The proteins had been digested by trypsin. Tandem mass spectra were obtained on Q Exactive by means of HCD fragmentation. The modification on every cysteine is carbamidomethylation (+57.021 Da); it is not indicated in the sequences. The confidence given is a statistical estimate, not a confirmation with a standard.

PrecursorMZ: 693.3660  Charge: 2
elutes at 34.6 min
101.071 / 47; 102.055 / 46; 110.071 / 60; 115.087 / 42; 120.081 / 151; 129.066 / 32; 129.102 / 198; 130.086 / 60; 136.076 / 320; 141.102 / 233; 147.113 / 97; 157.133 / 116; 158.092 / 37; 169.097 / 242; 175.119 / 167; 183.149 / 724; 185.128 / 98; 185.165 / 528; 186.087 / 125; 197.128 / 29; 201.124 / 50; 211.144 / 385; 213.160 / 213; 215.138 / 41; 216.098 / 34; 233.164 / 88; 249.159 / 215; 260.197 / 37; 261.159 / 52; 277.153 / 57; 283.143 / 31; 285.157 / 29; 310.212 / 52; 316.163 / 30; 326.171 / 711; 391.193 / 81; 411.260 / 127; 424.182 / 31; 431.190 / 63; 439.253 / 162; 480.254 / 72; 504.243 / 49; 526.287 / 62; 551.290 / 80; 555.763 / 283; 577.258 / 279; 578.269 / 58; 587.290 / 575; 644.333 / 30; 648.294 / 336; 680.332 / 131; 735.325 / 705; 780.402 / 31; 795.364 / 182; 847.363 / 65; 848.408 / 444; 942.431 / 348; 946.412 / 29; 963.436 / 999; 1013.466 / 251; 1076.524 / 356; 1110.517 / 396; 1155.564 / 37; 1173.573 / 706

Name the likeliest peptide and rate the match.
VLPLDLSAGESER [very high, 99%]

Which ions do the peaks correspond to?
int(AG-28) at 101.07, immonium E at 102.06, int(AG) at 129.07, y1-17 at 158.09, y1 at 175.12, int(LP-28) at 183.15, a2 at 185.17, int(LS) at 201.12, int(LP) at 211.14, b2 at 213.16, int(SAG) at 216.10, b3 at 310.21, int(PLD) at 326.17, y3 at 391.19, int(LPLD) at 439.25, int(PLDLS) at 526.29, y5 at 577.26, y11^2+ at 587.29, y6 at 648.29, y7 at 735.33, y8 at 848.41, y9-17 at 946.41, y9 at 963.44, y10 at 1076.52, y11-18 at 1155.56, y11 at 1173.57
Probably mixed in: LYPAFDEAYAAR (2+), giving b2 at 277.15, y4 at 480.25, y5 at 551.29, y6 at 680.33, y7 at 795.36, y8 at 942.43, y9 at 1013.47, y10 at 1110.52